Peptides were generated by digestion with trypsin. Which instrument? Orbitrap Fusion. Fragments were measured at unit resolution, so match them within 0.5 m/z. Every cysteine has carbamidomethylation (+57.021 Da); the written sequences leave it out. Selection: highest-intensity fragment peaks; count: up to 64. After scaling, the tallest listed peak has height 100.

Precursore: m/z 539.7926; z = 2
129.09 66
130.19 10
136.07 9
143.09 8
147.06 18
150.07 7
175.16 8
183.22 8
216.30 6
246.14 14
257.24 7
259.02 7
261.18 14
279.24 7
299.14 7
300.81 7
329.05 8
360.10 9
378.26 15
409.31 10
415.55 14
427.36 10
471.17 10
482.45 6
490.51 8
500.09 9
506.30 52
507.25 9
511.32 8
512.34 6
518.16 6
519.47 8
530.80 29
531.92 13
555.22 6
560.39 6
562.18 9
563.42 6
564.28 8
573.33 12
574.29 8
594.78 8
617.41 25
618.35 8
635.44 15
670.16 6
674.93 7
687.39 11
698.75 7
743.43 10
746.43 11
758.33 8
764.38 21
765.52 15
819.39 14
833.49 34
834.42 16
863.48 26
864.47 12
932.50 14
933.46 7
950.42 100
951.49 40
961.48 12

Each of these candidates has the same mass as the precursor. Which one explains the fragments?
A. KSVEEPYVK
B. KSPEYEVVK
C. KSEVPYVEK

Final answer: A, KSVEEPYVK. In terms of matched b and y ions, the counts are 13 for A, 7 for B and 6 for C.

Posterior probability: 99%
What each peak is: 147.06 [y1] | 246.14 [y2] | 409.31 [y3] | 506.30 [y4] | 635.44 [y5] | 764.38 [y6] | 863.48 [y7] | 950.42 [y8] | 216.30 [b2] | 573.33 [b5] | 833.49 [b7] | 932.50 [b8] | 129.09 [y1-H2O] | 746.43 [y6-H2O] | 555.22 [b5-H2O] | 530.80 [precursor-H2O 2+] | 136.07 [imm. Y] | 507.25 [y4 M+1] | 834.42 [b7 M+1] | 864.47 [y7 M+1] | 951.49 [y8 M+1]